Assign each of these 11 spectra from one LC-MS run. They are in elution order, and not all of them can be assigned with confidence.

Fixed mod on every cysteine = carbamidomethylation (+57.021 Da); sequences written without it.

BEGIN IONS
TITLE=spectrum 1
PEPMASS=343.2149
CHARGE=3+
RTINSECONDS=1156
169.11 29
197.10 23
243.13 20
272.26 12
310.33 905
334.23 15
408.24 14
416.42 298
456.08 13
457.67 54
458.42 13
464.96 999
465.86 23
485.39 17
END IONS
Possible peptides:
1) VPAFKPGKAL 75%
2) none of these 25%
Neutral mass: 1026.623 Da
Fragment matches:
169.11,a2
197.10,b2
243.13,y5++
310.33,y9+++
416.42,y8++
464.96,y9++
485.39,y5

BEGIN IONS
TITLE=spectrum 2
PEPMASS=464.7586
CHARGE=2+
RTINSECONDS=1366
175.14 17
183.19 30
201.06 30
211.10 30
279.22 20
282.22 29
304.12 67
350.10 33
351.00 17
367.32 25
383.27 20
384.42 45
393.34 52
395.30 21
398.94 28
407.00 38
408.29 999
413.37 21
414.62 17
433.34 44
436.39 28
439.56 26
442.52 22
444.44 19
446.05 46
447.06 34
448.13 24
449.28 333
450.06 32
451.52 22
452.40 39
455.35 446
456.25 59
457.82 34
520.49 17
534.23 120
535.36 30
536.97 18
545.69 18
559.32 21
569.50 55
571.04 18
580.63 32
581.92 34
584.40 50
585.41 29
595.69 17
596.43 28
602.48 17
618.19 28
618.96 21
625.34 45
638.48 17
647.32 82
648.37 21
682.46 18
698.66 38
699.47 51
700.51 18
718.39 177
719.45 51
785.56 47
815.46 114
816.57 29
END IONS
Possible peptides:
1) IPALTEER 99%
Mods: none
Bond coverage: 7 of 7
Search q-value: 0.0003
Protein match: Ribosome-recycling factor (frr, P81101)
Neutral mass: 927.503 Da
Peptide ends: one end was not made by the enzyme
Fragment matches:
175.14,y1
183.19,a2
211.10,b2
282.22,b3
304.12,y2
395.30,b4
408.29,y7++
433.34,y3
455.35,prec-H2O++
534.23,y4
535.36,y4 M+1
625.34,b6
647.32,y5
648.37,y5 M+1
718.39,y6
719.45,y6 M+1
815.46,y7
816.57,y7 M+1

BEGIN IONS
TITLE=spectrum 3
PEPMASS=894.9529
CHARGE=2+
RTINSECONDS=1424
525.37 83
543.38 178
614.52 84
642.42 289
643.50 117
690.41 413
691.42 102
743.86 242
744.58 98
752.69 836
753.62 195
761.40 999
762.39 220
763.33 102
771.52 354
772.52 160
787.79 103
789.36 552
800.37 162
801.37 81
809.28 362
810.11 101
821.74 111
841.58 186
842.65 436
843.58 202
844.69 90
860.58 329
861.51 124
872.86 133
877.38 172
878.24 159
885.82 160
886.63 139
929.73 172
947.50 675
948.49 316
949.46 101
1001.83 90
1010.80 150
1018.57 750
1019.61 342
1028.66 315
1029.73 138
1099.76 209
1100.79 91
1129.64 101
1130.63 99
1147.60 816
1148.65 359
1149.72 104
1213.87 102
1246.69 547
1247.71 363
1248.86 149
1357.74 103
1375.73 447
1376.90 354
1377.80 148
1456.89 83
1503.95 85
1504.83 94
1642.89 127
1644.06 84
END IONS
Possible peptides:
1) TAIKQ(+0.98)VEASVANNEADK 99%
Mods: deamidation on Q5
Bond coverage: 13 of 16
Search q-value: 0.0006
Protein match: Small ribosomal subunit protein bS20 (rpsT, P21477)
Neutral mass: 1787.891 Da
Fragment matches:
525.37,b5-H2O
543.38,b5
614.52,a6
642.42,b6
643.50,b6 M+1
690.41,y6
691.42,y6 M+1
752.69,y14++
761.40,y7
762.39,y7 M+1
771.52,b7
772.52,b7 M+1
809.28,y15++
842.65,b8
843.58,b8 M+1
860.58,y8
861.51,y8 M+1
929.73,b9
947.50,y9
948.49,y9 M+1
1018.57,y10
1019.61,y10 M+1
1028.66,b10
1029.73,b10 M+1
1099.76,b11
1100.79,b11 M+1
1129.64,y11-H2O
1147.60,y11
1148.65,y11 M+1
1213.87,b12
1246.69,y12
1247.71,y12 M+1
1357.74,y13-H2O
1375.73,y13
1376.90,y13 M+1
1456.89,b14
1503.95,y14
1504.83,y14 M+1
1642.89,b16
1644.06,b16 M+1

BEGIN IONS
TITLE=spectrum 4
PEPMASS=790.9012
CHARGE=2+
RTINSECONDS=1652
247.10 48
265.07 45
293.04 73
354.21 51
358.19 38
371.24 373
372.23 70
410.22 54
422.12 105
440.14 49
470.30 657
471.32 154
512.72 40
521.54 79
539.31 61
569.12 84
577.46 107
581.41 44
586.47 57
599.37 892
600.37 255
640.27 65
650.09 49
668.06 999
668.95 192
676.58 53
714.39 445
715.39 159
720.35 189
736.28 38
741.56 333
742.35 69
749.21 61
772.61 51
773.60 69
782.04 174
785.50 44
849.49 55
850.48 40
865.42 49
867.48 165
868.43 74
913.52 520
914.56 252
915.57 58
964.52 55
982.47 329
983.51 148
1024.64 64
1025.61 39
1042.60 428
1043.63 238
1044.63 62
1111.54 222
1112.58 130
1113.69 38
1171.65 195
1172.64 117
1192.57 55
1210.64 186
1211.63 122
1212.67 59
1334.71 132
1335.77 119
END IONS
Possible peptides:
1) VFYQ(+0.98)EKADEVPVR 99%
Mods: deamidation on Q4
Bond coverage: 10 of 12
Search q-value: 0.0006
Protein match: DNA-directed RNA polymerase subunit epsilon (rpoY, O31718)
Neutral mass: 1579.788 Da
Fragment matches:
247.10,b2
354.21,y3-NH3
371.24,y3
372.23,y3 M+1
410.22,b3
470.30,y4
471.32,y4 M+1
539.31,b4
577.46,y10-H2O++
581.41,y5-H2O
586.47,y10++
599.37,y5
600.37,y5 M+1
640.27,a5
668.06,y11++
714.39,y6
715.39,y6 M+1
741.56,y12++
782.04,prec-H2O++
785.50,y7
849.49,b7-H2O
867.48,b7
868.43,b7 M+1
913.52,y8
914.56,y8 M+1
964.52,b8-H2O
982.47,b8
983.51,b8 M+1
1024.64,y9-H2O
1042.60,y9
1043.63,y9 M+1
1111.54,b9
1112.58,b9 M+1
1171.65,y10
1172.64,y10 M+1
1192.57,b10-H2O
1210.64,b10
1211.63,b10 M+1
1334.71,y11
1335.77,y11 M+1

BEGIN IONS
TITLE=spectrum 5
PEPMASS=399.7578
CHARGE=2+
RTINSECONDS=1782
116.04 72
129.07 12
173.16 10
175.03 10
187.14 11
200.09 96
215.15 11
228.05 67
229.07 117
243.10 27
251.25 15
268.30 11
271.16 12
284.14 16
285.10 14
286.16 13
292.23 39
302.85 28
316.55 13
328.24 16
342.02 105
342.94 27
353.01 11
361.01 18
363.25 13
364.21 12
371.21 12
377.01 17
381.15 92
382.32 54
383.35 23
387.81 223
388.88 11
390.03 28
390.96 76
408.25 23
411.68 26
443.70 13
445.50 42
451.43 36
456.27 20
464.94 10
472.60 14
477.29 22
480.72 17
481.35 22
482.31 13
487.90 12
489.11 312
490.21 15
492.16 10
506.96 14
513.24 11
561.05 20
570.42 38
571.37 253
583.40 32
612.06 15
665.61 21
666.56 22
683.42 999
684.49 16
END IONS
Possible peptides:
1) TLKLNIP 90%
Mods: none
Bond coverage: 2 of 6
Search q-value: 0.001
Protein match: Inosine-5'-monophosphate dehydrogenase (guaB, P21879)
Neutral mass: 797.501 Da
Peptide ends: one end was not made by the enzyme
Fragment matches:
116.04,y1
229.07,y2
570.42,b5
683.42,b6
684.49,b6 M+1

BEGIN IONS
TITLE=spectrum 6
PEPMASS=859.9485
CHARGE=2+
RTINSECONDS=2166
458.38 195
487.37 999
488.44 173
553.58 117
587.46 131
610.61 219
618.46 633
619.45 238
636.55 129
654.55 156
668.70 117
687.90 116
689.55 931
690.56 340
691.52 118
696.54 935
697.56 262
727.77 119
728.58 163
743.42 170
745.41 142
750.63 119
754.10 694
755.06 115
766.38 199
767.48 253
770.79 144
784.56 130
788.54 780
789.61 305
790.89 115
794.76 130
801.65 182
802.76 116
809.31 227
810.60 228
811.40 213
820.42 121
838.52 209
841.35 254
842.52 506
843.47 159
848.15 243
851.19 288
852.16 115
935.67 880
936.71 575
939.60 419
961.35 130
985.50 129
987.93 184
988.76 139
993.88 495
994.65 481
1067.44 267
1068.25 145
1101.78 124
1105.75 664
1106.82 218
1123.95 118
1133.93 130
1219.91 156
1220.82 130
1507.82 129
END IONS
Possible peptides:
1) VIDGNN(+0.98)GLFVAMPSKR 85%
2) VIDGN(+0.98)NGLFVAMPSKR 10%
Mods: deamidation on N6
Bond coverage: 9 of 15
Protein match: Putative septation protein SpoVG (spoVG, P28015)
Neutral mass: 1717.882 Da
Fragment matches (best match):
487.37,y4
488.44,y4 M+1
553.58,y10++
618.46,y5
619.45,y5 M+1
689.55,y6
690.56,y6 M+1
696.54,y13++
754.10,y14++
767.48,b8-NH3
784.56,b8
788.54,y7
789.61,y7 M+1
810.60,y15++
851.19,prec-H2O++
935.67,y8
936.71,y8 M+1
1101.78,b11
1105.75,y10
1106.82,y10 M+1

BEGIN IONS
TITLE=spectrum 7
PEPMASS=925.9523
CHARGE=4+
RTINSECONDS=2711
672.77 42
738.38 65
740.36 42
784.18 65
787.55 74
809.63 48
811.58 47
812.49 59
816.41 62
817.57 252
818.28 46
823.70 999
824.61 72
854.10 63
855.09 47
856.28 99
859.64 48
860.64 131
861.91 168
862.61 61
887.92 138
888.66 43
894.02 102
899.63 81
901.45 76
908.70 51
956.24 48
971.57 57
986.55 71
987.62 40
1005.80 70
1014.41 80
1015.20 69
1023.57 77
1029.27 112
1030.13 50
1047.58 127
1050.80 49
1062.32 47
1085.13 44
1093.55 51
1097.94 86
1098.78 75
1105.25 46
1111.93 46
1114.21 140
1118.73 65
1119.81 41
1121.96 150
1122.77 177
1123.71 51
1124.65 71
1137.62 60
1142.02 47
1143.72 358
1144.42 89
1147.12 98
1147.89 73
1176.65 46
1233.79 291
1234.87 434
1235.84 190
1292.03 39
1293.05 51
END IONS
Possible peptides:
1) VYVSLKESVLDPQGSAVQHALHSMTYNEVQ(+0.98)DVR 50%
2) VYVSLKESVLDPQGSAVQHALHSMTYN(+0.98)EVQDVR 40%
Protein match: Phosphoribosylformylglycinamidine synthase subunit PurS (purS, P12049)
Neutral mass: 3699.780 Da
Fragment matches (best match):
823.70,y22+++
860.64,y7
861.91,y23+++
899.63,y24+++
1023.57,y8
1029.27,b28+++
1047.58,y28+++
1114.21,y30+++
1118.73,b10
1119.81,b10 M+1
1121.96,y20++
1124.65,y9
1143.72,b31+++
1147.12,y31+++
1233.79,b11
1234.87,y22++

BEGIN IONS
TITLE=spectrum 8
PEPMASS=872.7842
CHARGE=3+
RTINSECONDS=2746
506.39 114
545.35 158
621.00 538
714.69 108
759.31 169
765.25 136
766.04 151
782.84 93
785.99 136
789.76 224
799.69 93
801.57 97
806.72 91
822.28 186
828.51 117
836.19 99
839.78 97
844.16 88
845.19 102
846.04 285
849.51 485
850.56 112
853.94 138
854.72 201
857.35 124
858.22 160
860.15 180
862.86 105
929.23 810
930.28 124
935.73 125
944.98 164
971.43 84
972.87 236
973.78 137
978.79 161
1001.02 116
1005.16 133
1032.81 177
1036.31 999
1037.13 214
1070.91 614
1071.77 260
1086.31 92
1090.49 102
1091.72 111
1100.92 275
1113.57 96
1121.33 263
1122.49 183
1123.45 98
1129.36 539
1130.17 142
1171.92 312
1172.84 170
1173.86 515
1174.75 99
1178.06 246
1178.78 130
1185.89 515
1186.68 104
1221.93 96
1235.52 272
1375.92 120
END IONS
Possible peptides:
1) LRPFLLRDGGDCELVDVDEGIVK with an M+1 precursor 75%
2) none of these 25%
Neutral mass: 2615.331 Da (M+1 peak)
Fragment matches:
506.39,b8++
545.35,y5
621.00,b11++
759.31,y7
822.28,b14++
929.23,b16++
978.79,b17++
1036.31,b18++
1091.72,b19-H2O++
1100.92,b19++
1129.36,b20++
1173.86,y21++
1185.89,b21++
1235.52,b22++

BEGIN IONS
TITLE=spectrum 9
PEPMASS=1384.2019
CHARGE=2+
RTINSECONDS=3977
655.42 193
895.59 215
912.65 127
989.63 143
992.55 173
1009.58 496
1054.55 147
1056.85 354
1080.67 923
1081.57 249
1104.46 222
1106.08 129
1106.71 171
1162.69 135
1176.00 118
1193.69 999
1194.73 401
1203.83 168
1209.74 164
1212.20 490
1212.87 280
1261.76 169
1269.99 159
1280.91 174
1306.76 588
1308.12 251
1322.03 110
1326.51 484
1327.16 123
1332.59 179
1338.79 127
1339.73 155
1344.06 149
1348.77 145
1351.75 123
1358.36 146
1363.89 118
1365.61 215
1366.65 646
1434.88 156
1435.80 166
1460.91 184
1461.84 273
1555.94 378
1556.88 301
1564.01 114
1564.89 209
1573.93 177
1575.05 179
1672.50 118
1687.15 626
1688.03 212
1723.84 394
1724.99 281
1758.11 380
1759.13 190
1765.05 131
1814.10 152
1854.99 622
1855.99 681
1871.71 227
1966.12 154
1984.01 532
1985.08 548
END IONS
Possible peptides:
1) DLDVLVKEMCEKLLANTVIEDYR with an M+1 precursor 99%
Mods: only the fixed ones
Bond coverage: 15 of 22
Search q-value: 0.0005
Protein match: Phosphoribosylformylglycinamidine synthase subunit PurS (purS, P12049)
Neutral mass: 2766.389 Da (M+1 peak)
Fragment matches:
655.42,b6
895.59,b8-NH3 or y7
912.65,b8
992.55,y8-NH3 or y16++
1009.58,y8
1056.85,y17++
1080.67,y9
1081.57,y9 M+1
1106.08,y18++
1162.69,y19++
1193.69,y10
1194.73,y10 M+1
1212.20,y20++
1269.99,y21++
1306.76,y11
1326.51,y22++
1332.59,b11
1434.88,y12
1435.80,y12 M+1
1460.91,b12
1555.94,b13-H2O
1556.88,b13-H2O M+1
1564.01,y13
1573.93,b13
1575.05,b13 M+1
1723.84,y14
1724.99,y14 M+1
1758.11,b15
1759.13,b15 M+1
1854.99,y15
1855.99,y15 M+1
1984.01,y16
1985.08,y16 M+1

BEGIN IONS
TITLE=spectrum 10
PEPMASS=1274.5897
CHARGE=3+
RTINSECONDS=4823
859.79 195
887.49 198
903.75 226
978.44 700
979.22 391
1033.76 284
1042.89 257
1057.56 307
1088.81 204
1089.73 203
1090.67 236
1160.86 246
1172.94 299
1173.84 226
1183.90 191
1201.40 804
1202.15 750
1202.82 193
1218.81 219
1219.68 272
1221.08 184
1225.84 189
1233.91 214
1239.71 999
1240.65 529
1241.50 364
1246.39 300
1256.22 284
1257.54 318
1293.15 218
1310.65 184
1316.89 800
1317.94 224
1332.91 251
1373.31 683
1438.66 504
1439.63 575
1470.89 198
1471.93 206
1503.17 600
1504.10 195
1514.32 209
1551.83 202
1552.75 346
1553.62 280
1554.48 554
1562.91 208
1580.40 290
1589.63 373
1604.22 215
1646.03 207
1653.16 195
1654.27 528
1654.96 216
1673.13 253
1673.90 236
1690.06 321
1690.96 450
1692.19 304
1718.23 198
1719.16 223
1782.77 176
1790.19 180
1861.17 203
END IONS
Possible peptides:
1) GISEEEATEMIVMGFIEPFTKELPMEYAVEMN(+0.98)R 55%
2) none of these 45%
Neutral mass: 3820.747 Da
Fragment matches:
978.44,y16++
1042.89,y17++
1090.67,y18-H2O++
1172.94,y19++
1201.40,y20++
1316.89,y22++
1373.31,y23++
1438.66,y24++
1503.17,y25++
1551.83,b27++
1589.63,y27++
1654.27,y28++
1718.23,y29++
1782.77,y30++

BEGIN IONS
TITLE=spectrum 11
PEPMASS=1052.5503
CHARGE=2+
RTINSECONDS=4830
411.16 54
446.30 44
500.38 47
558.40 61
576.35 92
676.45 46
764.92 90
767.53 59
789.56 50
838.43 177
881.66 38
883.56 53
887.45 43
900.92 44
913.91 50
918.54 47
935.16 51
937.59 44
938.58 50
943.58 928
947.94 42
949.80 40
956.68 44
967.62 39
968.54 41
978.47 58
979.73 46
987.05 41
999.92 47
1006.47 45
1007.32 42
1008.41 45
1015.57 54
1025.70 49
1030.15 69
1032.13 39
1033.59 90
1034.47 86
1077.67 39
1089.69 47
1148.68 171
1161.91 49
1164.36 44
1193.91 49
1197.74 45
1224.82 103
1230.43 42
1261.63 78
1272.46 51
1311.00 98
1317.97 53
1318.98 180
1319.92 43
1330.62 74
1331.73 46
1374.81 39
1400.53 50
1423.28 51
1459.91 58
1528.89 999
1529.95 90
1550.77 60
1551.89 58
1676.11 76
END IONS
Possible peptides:
1) SMPLFPIGIVMQ(+0.98)LTELSAR 98%
Mods: deamidation on Q12
Bond coverage: 10 of 18
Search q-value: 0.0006
Protein match: HTH-type transcriptional regulator GlnR (glnR, P37582)
Neutral mass: 2103.086 Da
Fragment matches:
411.16,b4-H2O
446.30,y4
576.35,b5
676.45,y6
764.92,y14++
789.56,y7
838.43,y15++
918.54,y8
938.58,b9-H2O
943.58,y17++
956.68,b9
1148.68,y10
1261.63,y11
1318.98,y12
1319.92,y12 M+1
1528.89,y14
1676.11,y15

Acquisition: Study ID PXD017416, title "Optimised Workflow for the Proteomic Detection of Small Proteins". Sample: Bacillus subtilis subsp. subtilis str. 168. Conditions of this sample: strain: 168 trp+; material: cells (intracellular proteins); extract: Arg-C digest; method: LTQ Orbitrap Elite, CID. Fragmentation type: CID. Low-resolution MS/MS; allow 0.5 m/z on fragment masses.